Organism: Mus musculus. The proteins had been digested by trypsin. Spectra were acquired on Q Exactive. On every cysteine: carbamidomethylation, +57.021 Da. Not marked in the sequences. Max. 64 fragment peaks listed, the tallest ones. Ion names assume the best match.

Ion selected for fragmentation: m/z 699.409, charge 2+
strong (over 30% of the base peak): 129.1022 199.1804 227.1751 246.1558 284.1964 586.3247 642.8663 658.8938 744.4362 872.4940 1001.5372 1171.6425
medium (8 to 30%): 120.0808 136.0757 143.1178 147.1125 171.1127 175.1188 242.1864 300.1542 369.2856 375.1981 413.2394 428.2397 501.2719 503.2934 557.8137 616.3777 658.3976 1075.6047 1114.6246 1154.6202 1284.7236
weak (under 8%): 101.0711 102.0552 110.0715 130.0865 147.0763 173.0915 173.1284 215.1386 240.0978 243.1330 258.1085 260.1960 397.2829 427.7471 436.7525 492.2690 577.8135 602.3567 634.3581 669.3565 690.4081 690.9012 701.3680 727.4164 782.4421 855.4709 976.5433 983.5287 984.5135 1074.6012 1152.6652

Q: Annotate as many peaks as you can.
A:
175.1188: y1
246.1558: y2
375.1981: y3
503.2934: y4
616.3777: y5
744.4362: y6
872.4940: y7
436.7525: y7 2+
1001.5372: y8
501.2719: y8 2+
1114.6246: y9
557.8137: y9 2+
1171.6425: y10
586.3247: y10 2+
1284.7236: y11
642.8663: y11 2+
227.1751: b2
284.1964: b3
397.2829: b4
782.4421: b7
1152.6652: b10
727.4164: y6-NH3
855.4709: y7-NH3
427.7471: y7-H2O 2+
428.2397: y7-NH3 2+
983.5287: y8-H2O
984.5135: y8-NH3
492.2690: y8-H2O 2+
1154.6202: y10-NH3
577.8135: y10-NH3 2+
634.3581: y11-NH3 2+
199.1804: a2
369.2856: a4
690.4081: p-H2O 2+
690.9012: p-NH3 2+
143.1178: internal LG-CO
171.1127: internal LG
215.1386: internal LE-CO
240.0978: internal EQ-H2O
242.1864: internal LK
243.1330: internal LE
258.1085: internal EQ
300.1542: internal GLE
413.2394: internal LGLE
101.0711: imm Q
102.0552: imm E

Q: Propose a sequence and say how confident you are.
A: ILGLEQQLKEAR (99%)

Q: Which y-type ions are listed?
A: y1, y2, y3, y4, y5, y6, y7, y8, y9, y10 and y11.